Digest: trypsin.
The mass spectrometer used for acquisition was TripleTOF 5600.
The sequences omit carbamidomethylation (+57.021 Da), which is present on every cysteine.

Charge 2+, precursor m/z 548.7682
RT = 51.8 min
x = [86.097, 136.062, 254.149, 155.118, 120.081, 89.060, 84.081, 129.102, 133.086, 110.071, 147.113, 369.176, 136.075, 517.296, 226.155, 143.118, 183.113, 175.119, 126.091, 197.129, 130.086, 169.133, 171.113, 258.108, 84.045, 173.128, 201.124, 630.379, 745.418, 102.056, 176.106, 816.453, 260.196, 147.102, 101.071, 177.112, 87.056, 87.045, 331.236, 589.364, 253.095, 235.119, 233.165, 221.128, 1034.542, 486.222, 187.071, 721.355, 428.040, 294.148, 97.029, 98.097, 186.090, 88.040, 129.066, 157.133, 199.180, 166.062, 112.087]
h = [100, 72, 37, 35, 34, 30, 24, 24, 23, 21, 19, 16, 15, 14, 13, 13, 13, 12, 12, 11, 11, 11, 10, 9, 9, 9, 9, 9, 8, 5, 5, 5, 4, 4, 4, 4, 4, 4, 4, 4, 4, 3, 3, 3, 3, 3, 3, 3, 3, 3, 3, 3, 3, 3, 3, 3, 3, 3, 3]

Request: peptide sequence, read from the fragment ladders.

The precursor at m/z 548.7682, charge 2+, has a neutral mass of 1095.522 Da.

y ladder from the C-terminus, baseline water + proton = 19.018:
y1 147.113: +128.095 = K
y2 260.196: +113.083 = L/I
y3 331.236: +71.040 = A
y? 517.296: +186.060 = a gap (could be W, or A + D, or E + G, in either order)
y? 630.379: +113.083 = L/I
y? 745.418: +115.039 = D
y? 816.453: +71.035 = A
Spacing between the final y ion and MH+: 280.08 = an unassigned stretch

Putting the steps together: [gap 280.08]ADL[gap 186.060]ALK. This is not a full sequence. Each L may be isoleucine.

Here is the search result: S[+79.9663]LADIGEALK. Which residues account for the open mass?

Gap 280.08 -> S[+79.9663]L (280.082)
Gap 186.060 -> GE (186.064)
Calculated mass 1095.521 Da; observed 1095.522 Da.

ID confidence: 99%
Fragment assignments:
84.045,imm. E-H2O
84.081,imm. K-NH3
86.097,imm. L/I
88.040,imm. D
102.056,imm. E
129.102,y1-H2O
130.086,y1-NH3
147.113,y1
183.113,b2-H3PO4
253.095,a2
254.149,b3-H3PO4
258.108,GEA internal
260.196,y2
331.236,y3
369.176,b4-H3PO4
517.296,y5
630.379,y6
745.418,y7
816.453,y8